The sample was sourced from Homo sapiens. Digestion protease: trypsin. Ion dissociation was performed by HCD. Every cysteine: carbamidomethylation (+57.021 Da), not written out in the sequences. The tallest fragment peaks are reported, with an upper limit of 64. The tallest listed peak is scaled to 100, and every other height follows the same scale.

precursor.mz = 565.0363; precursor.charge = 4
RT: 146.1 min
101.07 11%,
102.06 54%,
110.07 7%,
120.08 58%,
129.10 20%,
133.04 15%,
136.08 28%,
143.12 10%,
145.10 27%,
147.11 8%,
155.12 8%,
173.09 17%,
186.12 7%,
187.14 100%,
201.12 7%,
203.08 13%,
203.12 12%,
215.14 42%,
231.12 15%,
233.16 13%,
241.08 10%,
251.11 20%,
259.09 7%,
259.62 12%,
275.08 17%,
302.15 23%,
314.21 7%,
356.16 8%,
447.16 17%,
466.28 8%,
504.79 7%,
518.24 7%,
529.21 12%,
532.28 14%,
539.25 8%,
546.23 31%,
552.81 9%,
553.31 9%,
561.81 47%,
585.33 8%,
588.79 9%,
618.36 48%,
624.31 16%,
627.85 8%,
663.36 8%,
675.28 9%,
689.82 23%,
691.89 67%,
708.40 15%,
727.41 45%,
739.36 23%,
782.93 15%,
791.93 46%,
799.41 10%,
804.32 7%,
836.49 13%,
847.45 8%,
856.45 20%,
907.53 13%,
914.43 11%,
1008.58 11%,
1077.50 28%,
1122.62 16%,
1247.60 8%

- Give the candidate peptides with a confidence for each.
  TACNVEEAFINTAKEIYRK
P(correct): 0.99
Runners-up: nothing close

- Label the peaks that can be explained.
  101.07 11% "?",
102.06 54% "imm. E",
110.07 7% "?",
120.08 58% "imm. F",
129.10 20% "y1-H2O+",
133.04 15% "imm. C(cam)",
136.08 28% "imm. Y",
143.12 10% "?",
145.10 27% "a2+",
147.11 8% "y1+",
155.12 8% "?",
173.09 17% "b2+",
186.12 7% "?",
187.14 100% "?",
201.12 7% "?",
203.08 13% "?",
203.12 12% "?",
215.14 42% "?",
231.12 15% "?",
233.16 13% "?",
241.08 10% "EE-H2O internal",
251.11 20% "?",
259.09 7% "EE internal",
259.62 12% "?",
275.08 17% "CN internal",
302.15 23% "?",
314.21 7% "?",
356.16 8% "?",
447.16 17% "b4+",
466.28 8% "y3+",
504.79 7% "y8++",
518.24 7% "a5+",
529.21 12% "b5-NH3+",
532.28 14% "?",
539.25 8% "?",
546.23 31% "b5+",
552.81 9% "y9-H2O++",
553.31 9% "y9-NH3++",
561.81 47% "y9++",
585.33 8% "?",
588.79 9% "?",
618.36 48% "y10++",
624.31 16% "?",
627.85 8% "?",
663.36 8% "?",
675.28 9% "b6+",
689.82 23% "?",
691.89 67% "y11++",
708.40 15% "y5+",
727.41 45% "y12++",
739.36 23% "?",
782.93 15% "y13-H2O++",
791.93 46% "y13++",
799.41 10% "?",
804.32 7% "b7+",
836.49 13% "y6+",
847.45 8% "y14-H2O++",
856.45 20% "y14++",
907.53 13% "y7+",
914.43 11% "?",
1008.58 11% "y8+",
1077.50 28% "?",
1122.62 16% "y9+",
1247.60 8% "?"
Apparently also in the isolation window: TLVMAVYDFDRFSK/3 at m/z 564.62, with 215.14 is b2+, 314.21 is b3+, 799.41 is y6+, 914.43 is y7+, 1077.50 is y8+, 1247.60 is y10+